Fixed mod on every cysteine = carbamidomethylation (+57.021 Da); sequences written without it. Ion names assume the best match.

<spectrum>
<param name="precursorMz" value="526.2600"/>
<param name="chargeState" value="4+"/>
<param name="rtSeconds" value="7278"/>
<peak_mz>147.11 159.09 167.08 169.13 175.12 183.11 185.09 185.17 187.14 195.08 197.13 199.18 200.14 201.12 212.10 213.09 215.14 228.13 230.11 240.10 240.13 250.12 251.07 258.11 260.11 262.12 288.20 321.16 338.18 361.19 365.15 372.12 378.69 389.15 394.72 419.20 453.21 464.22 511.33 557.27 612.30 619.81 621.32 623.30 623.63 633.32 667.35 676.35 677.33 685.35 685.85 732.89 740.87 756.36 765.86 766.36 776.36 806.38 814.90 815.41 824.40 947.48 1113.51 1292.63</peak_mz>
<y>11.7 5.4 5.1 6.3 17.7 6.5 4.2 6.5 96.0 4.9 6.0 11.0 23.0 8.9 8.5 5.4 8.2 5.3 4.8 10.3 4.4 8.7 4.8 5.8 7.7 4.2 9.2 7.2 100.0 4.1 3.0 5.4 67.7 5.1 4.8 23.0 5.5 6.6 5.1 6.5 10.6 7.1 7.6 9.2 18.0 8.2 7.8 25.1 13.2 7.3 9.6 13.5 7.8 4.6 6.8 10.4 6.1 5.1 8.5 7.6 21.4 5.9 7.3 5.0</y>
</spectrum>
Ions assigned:
- y1, 175.12
- y2-NH3, 321.16
- y2, 338.18
- y5++, 378.69
- internal DFR, 419.20
- y3, 453.21
- y8++, 557.27
- y9++, 621.32
ID: (ac)-TMQAMQKKLEDFRDYR
P(correct): 0.90
Other candidates: nothing close
Formula: C90H144N26O28S2; Intensity explained: 30%; Bonds covered: 6 of 15; From protein: Alpha-actinin-2 (ACTN2, P35609); Position in protein: 312-327; Stretches of unproven order: T1-K7, L9-D11, F12-R13

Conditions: The sample was taken from Homo sapiens. Recorded for this sample: material: colon mucosa biopsy (sigmoid); clinical group: ulcerative colitis (non-inflamed tissue); method: nanoLC C18, Q Exactive Plus, positive DDA, label-free. The sample was digested using trypsin. MS/MS fragmentation: HCD.